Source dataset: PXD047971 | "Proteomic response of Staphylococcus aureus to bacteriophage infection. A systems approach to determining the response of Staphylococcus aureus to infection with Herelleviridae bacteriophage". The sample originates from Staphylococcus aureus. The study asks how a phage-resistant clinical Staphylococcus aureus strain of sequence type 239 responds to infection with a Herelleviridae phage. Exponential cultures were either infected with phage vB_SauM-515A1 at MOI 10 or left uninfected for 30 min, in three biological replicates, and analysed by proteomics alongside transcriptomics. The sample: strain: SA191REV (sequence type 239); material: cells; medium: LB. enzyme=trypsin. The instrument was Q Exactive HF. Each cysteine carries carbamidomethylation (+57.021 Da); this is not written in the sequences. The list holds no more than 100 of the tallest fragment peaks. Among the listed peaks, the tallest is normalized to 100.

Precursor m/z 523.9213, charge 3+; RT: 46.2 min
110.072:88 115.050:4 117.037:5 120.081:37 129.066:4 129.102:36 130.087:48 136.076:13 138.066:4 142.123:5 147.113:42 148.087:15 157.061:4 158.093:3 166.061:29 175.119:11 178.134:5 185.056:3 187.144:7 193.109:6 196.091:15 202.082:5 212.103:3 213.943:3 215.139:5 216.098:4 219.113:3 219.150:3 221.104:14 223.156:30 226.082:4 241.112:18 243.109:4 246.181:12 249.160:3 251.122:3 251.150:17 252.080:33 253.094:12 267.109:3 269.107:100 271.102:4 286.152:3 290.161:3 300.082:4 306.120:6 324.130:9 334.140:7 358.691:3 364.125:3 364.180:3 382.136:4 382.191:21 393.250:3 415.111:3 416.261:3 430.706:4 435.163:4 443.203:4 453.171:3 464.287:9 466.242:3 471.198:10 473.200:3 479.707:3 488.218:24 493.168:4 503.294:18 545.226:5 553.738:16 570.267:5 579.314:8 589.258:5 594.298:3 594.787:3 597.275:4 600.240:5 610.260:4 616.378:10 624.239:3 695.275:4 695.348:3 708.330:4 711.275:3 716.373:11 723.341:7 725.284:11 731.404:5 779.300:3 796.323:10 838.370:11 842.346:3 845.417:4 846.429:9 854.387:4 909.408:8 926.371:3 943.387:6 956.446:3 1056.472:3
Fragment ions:
* 269.11 = b2
* 110.07 = imm(H)
* 130.09 = y1-17
* 147.11 = y1
* 120.08 = imm(F)
* 129.10 = y1-18
* 223.16 = int HI-28
* 382.19 = b3
* 241.11 = a2
* 251.15 = int HI
* 553.74 = b9^2
* 246.18 = y2
* 253.09 = int HD
* 716.37 = y6
* 471.20 = int HDAF
* 464.29 = y4
* 324.13 = int HDA
* 579.31 = y5
* 334.14 = int DAF
* 187.14 = int IT-28
* 589.26 = b10^2
* 215.14 = int IT
* 545.23 = b9-17^2
* 243.11 = int NQ
* 216.10 = int TN
* 845.42 = y7
* 382.14 = int EHD
* 854.39 = b7
* 393.25 = y3
* 453.17 = int EHDA
* 594.79 = y10^2
* 364.13 = int EHD-18
* 364.18 = b3-18
* 358.69 = y6^2
* 219.11 = int AF
* 956.45 = y8-17
* 290.16 = y5^2
* 473.20 = int TNQE
* 466.24 = int HITN
* 267.11 = int EH
Candidate peptides:
1. MHITNQEHDAFVK, confident
Chemical formula: C68H104N20O21S; Calculated monoisotopic mass: 1568.7406 Da; Mass error: +1.0 ppm; Intensity explained: 60%; Backbone bonds with an ion: 9 of 12; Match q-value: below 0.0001; Order not shown by the fragments: M1-H2, T4-Q6